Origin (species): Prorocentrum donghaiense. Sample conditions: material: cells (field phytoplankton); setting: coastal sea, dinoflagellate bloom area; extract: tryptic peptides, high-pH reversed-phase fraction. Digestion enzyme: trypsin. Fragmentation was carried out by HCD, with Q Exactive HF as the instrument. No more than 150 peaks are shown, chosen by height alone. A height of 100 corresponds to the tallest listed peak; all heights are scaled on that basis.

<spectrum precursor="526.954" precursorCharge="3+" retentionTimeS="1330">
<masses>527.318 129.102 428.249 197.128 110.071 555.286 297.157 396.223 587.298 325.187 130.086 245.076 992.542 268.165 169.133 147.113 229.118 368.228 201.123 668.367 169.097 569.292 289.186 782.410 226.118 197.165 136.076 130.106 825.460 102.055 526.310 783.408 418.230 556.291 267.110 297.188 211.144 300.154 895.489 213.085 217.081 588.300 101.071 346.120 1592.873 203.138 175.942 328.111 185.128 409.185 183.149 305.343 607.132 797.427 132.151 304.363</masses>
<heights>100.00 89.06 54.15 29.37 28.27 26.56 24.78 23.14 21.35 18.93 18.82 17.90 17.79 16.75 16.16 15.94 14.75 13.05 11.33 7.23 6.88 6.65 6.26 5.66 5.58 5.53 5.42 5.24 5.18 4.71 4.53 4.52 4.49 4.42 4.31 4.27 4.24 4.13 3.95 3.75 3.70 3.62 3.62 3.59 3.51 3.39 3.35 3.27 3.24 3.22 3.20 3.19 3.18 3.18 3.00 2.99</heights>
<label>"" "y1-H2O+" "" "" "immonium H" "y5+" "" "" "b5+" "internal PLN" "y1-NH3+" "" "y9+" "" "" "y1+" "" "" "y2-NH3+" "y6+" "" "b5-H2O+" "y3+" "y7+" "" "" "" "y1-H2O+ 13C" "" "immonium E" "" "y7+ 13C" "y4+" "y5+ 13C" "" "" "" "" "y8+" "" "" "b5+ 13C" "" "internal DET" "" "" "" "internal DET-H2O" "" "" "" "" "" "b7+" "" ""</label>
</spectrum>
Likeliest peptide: KIDETPLNIHEAAK (prob. 99%)
Mods: none; Explained intensity: 44%; Bond coverage: 8 of 13; From protein: Uncharacterized protein (PCOR1329_LOCUS64377, A0ABN9W615); Position in protein: 189-202; Observed mass: 1577.840 Da; Order not fixed by the main ion series: K1-T5